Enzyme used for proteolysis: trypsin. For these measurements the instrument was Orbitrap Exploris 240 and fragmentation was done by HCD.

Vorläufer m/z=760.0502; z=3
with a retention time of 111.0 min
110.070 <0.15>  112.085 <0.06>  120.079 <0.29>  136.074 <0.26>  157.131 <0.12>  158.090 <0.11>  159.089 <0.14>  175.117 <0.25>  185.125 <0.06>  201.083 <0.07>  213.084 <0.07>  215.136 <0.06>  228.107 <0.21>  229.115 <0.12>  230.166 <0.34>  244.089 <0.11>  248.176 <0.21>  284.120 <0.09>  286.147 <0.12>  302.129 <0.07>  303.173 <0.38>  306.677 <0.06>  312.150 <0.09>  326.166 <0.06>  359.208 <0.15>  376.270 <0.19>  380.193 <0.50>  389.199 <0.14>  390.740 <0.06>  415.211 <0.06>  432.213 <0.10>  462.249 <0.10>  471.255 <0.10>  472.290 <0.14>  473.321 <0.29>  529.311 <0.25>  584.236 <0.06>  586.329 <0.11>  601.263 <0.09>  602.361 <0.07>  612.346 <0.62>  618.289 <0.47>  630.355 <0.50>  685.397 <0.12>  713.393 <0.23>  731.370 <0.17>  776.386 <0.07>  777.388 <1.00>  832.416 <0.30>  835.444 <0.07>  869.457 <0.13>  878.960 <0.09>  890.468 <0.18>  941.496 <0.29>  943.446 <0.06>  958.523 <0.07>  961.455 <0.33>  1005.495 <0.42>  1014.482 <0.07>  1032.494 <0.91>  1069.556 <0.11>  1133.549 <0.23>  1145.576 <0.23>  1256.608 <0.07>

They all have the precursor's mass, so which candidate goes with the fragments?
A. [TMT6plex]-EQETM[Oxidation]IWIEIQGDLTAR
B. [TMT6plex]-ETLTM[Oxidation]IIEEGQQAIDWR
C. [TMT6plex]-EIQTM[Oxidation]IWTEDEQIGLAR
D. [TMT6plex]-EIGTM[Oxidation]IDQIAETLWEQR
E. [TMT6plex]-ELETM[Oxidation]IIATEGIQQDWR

D fits best.

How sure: 0.99
Identified fragments: 112.085 [Imm-R-17] | 157.131 [internal IA-28] | 158.090 [y1-17] | 159.089 [Imm-W] | 175.117 [y1] | 185.125 [internal IA] | 201.083 [internal AE] | 215.136 [internal TL] | 229.115 [internal ID] | 230.166 [cleaved tag] | 244.089 [internal DQ] | 284.120 [internal AET-18] | 286.147 [y2-17] | 302.129 [internal AET] | 303.173 [y2] | 359.208 [b1] | 415.211 [internal IAET] | 432.213 [y3] | 472.290 [b2] | 529.311 [b3] | 601.263 [y4-17] | 602.361 [a4] | 612.346 [b4-18] | 618.289 [y4] | 630.355 [b4] | 713.393 [b5-64] | 731.370 [y5] | 777.388 [b5] | 832.416 [y6] | 890.468 [b6] | 941.496 [b7-64] | 943.446 [y7-18] | 961.455 [y7] | 1005.495 [b7] | 1014.482 [y8-18] | 1032.494 [y8] | 1069.556 [b8-64] | 1133.549 [b8] | 1145.576 [y9] | 1256.608 [y10-17]